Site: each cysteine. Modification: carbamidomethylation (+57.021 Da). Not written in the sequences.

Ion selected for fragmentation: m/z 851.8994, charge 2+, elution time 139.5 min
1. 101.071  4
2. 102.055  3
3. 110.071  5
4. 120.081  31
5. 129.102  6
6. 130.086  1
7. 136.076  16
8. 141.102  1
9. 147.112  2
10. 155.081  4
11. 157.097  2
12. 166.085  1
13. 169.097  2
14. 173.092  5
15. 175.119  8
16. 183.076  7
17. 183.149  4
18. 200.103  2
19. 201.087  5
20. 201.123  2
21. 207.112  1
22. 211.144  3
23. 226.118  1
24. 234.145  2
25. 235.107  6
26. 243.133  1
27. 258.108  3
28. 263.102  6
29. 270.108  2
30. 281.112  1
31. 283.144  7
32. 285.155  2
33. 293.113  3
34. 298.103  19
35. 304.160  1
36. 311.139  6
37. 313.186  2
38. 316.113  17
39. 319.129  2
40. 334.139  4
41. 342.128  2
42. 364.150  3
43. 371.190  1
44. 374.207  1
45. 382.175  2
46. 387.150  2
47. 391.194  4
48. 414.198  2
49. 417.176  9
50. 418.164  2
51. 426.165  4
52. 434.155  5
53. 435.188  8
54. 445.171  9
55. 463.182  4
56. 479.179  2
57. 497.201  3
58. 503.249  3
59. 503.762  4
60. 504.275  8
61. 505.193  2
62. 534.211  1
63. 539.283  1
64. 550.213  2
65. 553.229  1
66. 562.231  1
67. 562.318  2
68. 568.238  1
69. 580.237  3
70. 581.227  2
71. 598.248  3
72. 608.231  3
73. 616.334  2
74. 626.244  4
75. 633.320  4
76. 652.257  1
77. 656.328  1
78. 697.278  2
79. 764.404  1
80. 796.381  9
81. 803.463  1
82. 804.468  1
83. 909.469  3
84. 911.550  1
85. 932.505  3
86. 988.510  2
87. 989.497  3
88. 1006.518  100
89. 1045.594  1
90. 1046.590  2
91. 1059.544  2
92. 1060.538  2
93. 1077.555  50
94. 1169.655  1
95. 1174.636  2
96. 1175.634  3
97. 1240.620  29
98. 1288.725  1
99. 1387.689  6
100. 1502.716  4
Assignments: 175.119 (y1 +R) | 304.160 (y2 +E) | 391.194 (y3 +S) | 504.275 (y4 +L) | 633.320 (y5 +E) | 796.381 (y6 +Y) | 909.469 (y7 +I) | 1006.518 (y8 +P) | 503.762 (y8^2) | 1077.555 (y9 +A) | 539.283 (y9^2) | 1240.620 (y10 +Y) | 1387.689 (y11 +F) | 1502.716 (y12 +D) | 201.087 (b2 +EA) | 316.113 (b3 +D) | 463.182 (b4 +F) | 626.244 (b5 +Y) | 697.278 (b6 +A) | 988.510 (y8-18) | 989.497 (y8-17) | 1059.544 (y9-18) | 1060.538 (y9-17) | 183.076 (b2-18) | 298.103 (b3-18) | 445.171 (b4-18) | 608.231 (b5-18) | 102.055 (a1) | 173.092 (a2) | 435.188 (a4) | 598.248 (a5) | 141.102 (int AP-28) | 169.097 (int AP) | 183.149 (int PI-28) | 201.123 (int LS) | 207.112 (int YA-28) | 211.144 (int PI) | 235.107 (int YA) | 243.133 (int EL) | 263.102 (int DF) | 283.144 (int FY-28) | 293.113 (int YE) | 311.139 (int FY) | 334.139 (int ADF) | 374.207 (int PIY) | 382.175 (int FYA) | 426.165 (int DFY) | 497.201 (int ADFY) | 503.249 (int PIYE) | 616.334 (int PIYEL) | 120.081 (imm. F) | 136.076 (imm. Y)
Candidates:
  EADFYAPIYELSER (99%)
PTMs: none
Elemental formula: C78H111N17O26
Calculated mass: 1701.7886 Da
Explained intensity: 80%
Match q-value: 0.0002
Order not shown by the fragments: E1-A2

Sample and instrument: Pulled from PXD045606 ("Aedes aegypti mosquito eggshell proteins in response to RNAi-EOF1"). Organism of origin: Aedes aegypti aegypti. Conditions of this sample: material: eggshell from mature ovarian follicles; extract: 6 M guanidine hydrochloride extraction, gel band; time: 4 days after blood meal. Peptides were generated by digestion with trypsin. The instrument was Q Exactive Plus.